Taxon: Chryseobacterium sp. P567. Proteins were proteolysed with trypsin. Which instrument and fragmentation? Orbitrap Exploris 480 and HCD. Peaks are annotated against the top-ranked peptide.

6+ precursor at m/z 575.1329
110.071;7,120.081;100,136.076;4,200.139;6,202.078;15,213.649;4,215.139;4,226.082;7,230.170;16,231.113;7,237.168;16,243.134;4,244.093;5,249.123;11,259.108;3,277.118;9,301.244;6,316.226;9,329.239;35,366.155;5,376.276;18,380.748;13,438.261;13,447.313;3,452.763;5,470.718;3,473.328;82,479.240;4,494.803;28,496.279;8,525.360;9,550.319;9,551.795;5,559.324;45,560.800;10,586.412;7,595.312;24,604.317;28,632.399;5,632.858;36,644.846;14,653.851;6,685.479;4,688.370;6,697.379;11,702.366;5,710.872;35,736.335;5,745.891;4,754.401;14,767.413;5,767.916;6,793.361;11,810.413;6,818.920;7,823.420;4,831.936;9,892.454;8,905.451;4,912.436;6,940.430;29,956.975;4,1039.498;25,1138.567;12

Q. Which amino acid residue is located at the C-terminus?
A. K = lysine.

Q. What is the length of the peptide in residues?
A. It contains 26 residues.

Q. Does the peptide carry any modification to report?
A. Yes. Modification(s): a TMT 6/10/11-plex tag on the N-terminus and a TMT 6/10/11-plex tag on K26.

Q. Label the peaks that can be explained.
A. 110.071 is immonium H, 120.081 is immonium F, 215.139 is internal IE-CO, 226.082 is internal EN-H2O, 230.170 is intact tag, 243.134 is internal IE, 244.093 is internal EN, 249.123 is internal EF-CO, 259.108 is internal EF-H2O, 277.118 is internal EF, 301.244 is a1, 316.226 is y3^2, 329.239 is b1, 376.276 is y1, 380.748 is y4^2, 438.261 is y5^2, 452.763 is b7^2, 494.803 is y6^2, 496.279 is b8^2, 525.360 is b3, 550.319 is y7-H2O^2, 551.795 is b9-H2O^2, 559.324 is y7^2, 560.800 is b9^2, 595.312 is y12^3, 604.317 is b10^2, 632.858 is y8^2, 644.846 is b11-H2O^2, 653.851 is b11^2, 688.370 is y9-H2O^2, 697.379 is y9^2, 702.366 is b12-NH3^2, 710.872 is b12^2, 745.891 is y10-NH3^2, 754.401 is y10^2, 767.413 is b13^2, 767.916 is b13^2 M+1, 810.413 is y11-NH3^2, 818.920 is y11^2, 823.420 is b14-NH3^2, 831.936 is b14^2, 892.454 is y12^2, 956.975 is y13^2

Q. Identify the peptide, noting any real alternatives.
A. [TMT6plex]-VPVQGGHSESVNIEFENEFELDEVRK[TMT6plex]
Confidence: 99%

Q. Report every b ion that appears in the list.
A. b1, b3, b7, b8, b9, b10, b11, b12, b13 and b14.

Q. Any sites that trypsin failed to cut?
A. The peptide has 1, after R25.